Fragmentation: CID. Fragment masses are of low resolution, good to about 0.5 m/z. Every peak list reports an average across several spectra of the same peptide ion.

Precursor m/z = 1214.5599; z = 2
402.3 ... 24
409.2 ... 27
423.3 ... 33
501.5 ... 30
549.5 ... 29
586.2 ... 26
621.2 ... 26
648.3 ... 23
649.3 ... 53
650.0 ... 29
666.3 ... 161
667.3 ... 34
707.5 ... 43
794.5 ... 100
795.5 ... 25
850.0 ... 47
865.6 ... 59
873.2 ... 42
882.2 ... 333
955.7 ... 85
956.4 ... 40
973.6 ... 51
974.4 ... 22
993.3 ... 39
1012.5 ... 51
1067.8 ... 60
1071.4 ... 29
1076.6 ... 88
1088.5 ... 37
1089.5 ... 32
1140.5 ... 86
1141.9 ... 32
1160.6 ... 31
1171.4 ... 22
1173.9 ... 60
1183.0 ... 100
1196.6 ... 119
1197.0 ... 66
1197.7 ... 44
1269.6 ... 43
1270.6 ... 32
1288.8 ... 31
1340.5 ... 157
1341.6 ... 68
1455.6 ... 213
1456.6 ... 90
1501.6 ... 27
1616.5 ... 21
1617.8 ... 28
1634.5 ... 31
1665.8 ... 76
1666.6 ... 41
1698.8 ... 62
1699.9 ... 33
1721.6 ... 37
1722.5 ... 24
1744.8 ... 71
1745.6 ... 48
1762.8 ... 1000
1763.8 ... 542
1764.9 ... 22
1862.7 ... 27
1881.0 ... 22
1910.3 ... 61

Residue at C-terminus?
It is lysine (K).

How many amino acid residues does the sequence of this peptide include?
Length: 22 residues.

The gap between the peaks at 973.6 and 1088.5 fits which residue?
Peak-to-peak difference 114.9; matches aspartate (D), residue mass 115.0.

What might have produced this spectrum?
FEQNFPPIDAEM(ox)QASGTFSAPK
Conf.: 99%

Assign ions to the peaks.
y4 402.3, y5 549.5, b5-H2O 648.3, b5-NH3 649.3, b5 666.3, b5 iso1 667.3, y7 707.5, y8 794.5, y8 iso1 795.5, y9 865.6, y17^2+ 882.2, y18^2+ 955.7, b8-NH3 956.4, b8 973.6, b8 iso1 974.4, y19^2+ 1012.5, b9-NH3 1071.4, y20^2+ 1076.6, b9 1088.5, b9 iso1 1089.5, y11 1140.5, y12 1269.6, y13 1340.5, y13 iso1 1341.6, y14 1455.6, y14 iso1 1456.6, b14-NH3 1617.8, y16 1665.8, b15 1721.6, b15 iso1 1722.5, y17-H2O 1744.8, y17 1762.8, y17 iso1 1763.8, b17-NH3 1862.7

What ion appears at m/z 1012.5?
Peak at m/z 1012.5, assigned y19^2+: the last 19 residues (NFPPIDAEMQASGTFSAPK), charge 2+.